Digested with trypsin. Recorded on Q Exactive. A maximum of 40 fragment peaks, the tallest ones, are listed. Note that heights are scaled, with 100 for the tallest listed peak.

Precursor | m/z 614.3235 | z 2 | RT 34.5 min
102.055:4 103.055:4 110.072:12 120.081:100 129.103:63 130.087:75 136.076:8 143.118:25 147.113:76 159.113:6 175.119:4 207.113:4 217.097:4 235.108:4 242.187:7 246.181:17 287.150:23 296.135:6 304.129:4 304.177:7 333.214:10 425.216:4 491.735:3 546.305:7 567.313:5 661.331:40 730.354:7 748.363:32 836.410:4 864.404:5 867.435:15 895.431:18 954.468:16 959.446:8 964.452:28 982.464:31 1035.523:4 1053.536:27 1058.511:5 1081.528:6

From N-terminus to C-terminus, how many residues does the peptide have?
10 residues in total.

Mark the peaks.
102.055 is imm E, 120.081 is imm F, 129.103 is y1-H2O, 130.087 is y1-NH3, 147.113 is y1, 207.113 is internal-SF-CO, 217.097 is internal-SF-H2O, 235.108 is internal-SF, 246.181 is y2, 287.150 is b2-NH3, 304.177 is b2, 333.214 is y3, 491.735 is b8++, 546.305 is b4, 567.313 is y5, 661.331 is b5, 730.354 is b6-H2O, 748.363 is b6, 867.435 is a7, 895.431 is b7, 954.468 is a8, 964.452 is b8-H2O, 982.464 is b8, 1053.536 is a9, 1081.528 is b9

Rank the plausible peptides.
{"FRIEDSFSVK": "firm, 99%"}

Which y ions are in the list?
y1, y2, y3 and y5.

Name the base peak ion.
That's imm F at m/z 120.081, in other words the immonium ion of phenylalanine.

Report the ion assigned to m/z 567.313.
m/z 567.313 is due to y5, that is, the last 5 residues (SFSVK), charge 1+.

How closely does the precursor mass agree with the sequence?
Since the calculated m/z is 614.3220, the error works out to +2.4 ppm.